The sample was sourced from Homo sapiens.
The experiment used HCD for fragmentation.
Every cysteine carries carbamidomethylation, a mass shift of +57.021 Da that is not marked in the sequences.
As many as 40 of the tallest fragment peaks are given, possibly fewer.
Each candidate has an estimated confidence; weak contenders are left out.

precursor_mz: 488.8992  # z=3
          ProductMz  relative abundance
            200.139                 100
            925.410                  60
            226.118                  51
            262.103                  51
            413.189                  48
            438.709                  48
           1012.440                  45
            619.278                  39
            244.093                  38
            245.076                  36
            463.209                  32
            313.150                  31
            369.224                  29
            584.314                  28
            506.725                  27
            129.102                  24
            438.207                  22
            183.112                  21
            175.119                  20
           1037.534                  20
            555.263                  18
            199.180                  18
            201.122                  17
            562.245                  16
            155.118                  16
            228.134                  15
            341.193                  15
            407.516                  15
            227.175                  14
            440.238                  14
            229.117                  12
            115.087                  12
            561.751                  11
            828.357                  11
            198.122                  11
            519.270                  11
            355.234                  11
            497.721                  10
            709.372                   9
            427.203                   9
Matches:
- NLPQSPGTDQHDR (almost certain)
Mods: none; Theoretical neutral mass: 1463.6753 Da; Intensity explained: 57%; Cleavages seen: 7 of 12; Protein match: Band 4.1-like protein 5 (EPB41L5, Q9HCM4); Residues: 432-444; Taxon: Homo sapiens; Measured neutral mass: 1463.676 Da
Peak annotations: y(1) at 175.119, internal-PQ-CO at 198.122, a(2) at 200.139, internal-PQ at 226.118, b(2) at 228.134, internal-DQ at 244.093, internal-PQS at 313.150, y(11)³⁺ at 413.189, y(3) at 427.203, y(8)²⁺ at 463.209, y(9)-H2O²⁺ at 497.721, y(9)²⁺ at 506.725, y(4) at 555.263, y(10)-H2O²⁺ at 561.751, y(10)-NH3²⁺ at 562.245, y(11)²⁺ at 619.278, y(7) at 828.357, y(8) at 925.410, y(9) at 1012.440